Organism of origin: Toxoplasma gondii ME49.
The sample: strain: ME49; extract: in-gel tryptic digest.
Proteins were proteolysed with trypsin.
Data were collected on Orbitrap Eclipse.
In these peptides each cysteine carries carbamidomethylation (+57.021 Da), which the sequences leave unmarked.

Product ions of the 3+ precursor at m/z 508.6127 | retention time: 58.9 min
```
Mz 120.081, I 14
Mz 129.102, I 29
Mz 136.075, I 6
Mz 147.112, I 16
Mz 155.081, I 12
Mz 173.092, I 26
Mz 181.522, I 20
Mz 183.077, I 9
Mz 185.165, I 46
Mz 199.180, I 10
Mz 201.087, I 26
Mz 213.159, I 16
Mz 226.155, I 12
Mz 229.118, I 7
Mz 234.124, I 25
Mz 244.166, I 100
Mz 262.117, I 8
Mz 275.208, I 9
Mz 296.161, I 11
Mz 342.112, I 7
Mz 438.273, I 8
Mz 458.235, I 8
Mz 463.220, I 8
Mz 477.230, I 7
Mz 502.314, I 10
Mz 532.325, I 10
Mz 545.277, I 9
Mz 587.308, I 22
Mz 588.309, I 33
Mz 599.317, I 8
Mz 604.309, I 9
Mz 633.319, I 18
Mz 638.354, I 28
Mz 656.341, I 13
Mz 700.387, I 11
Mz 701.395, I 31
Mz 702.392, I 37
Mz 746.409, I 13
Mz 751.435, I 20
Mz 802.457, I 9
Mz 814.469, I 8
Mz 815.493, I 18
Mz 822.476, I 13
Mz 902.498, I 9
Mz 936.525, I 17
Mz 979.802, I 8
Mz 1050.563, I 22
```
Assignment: LVNFNNAIEAYKK
How sure: very strong
Lower-ranked matches: n/a
Mods: none
Chemical formula: C70H110N18O20
Calculated mass: 1522.8144 Da
Error: +1.2 ppm
Bond coverage: 10 of 12
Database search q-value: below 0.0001
Protein's organism: Toxoplasma gondii
Neutral mass: 1522.816 Da
Fragment assignments: a2 = 185.165, b5 = 588.309, y1-H2O = 129.102, y5 = 638.354, y9 = 1050.563, y6 = 751.435, y8 = 936.525, b2 = 213.159, y1 = 147.112, imm. F = 120.081, y11^2+ = 656.341, y7 = 822.476, y2 = 275.208, y3 = 438.273, y10^2+ = 599.317, imm. Y = 136.075